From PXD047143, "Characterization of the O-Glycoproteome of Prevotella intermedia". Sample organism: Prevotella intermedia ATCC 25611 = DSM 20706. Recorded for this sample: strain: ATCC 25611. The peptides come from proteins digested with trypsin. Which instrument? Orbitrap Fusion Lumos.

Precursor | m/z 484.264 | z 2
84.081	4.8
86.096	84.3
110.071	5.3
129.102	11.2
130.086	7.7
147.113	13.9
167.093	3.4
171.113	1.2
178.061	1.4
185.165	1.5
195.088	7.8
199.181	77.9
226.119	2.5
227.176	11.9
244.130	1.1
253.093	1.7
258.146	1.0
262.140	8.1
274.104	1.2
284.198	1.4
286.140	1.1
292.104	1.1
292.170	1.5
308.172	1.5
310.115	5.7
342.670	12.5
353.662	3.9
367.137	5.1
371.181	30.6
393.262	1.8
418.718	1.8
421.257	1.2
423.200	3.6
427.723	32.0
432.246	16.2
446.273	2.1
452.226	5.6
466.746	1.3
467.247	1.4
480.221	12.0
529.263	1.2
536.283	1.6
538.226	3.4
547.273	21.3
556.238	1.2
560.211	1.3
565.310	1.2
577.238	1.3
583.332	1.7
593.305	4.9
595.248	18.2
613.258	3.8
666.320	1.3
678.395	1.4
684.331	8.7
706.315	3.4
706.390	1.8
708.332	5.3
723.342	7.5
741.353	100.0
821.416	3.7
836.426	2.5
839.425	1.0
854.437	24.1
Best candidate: IIGHDGLDK, secure, 99%
Chemical formula: C42H70N12O14; Intensity explained: 87%; Bond coverage: 8 of 8; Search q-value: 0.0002; Neutral mass: 966.513 Da; Cleavage: one end was not made by the enzyme
Peak annotations:
imm K-NH3	84.081
imm L/I	86.096
imm H	110.071
y1-H2O	129.102
y1-NH3	130.086
y1	147.113
internal-GH-CO	167.093
internal-IG	171.113
internal-GH	195.088
a2	199.181
b2	227.176
y2-H2O	244.130
internal-HD	253.093
y2	262.140
b3	284.198
internal-DGL	286.140
internal-IGH	308.172
internal-GHD	310.115
y6^2+	342.670
internal-GHDG	367.137
y7^2+	371.181
a4	393.262
y8-H2O^2+	418.718
b4	421.257
internal-IGHD	423.200
y8^2+	427.723
y4	432.246
y5-H2O	529.263
b5	536.283
y5	547.273
a6	565.310
b6	593.305
y6-H2O	666.320
a7	678.395
y6	684.331
b7	706.390
y7-H2O	723.342
y7	741.353
b8	821.416
y8-H2O	836.426
y8	854.437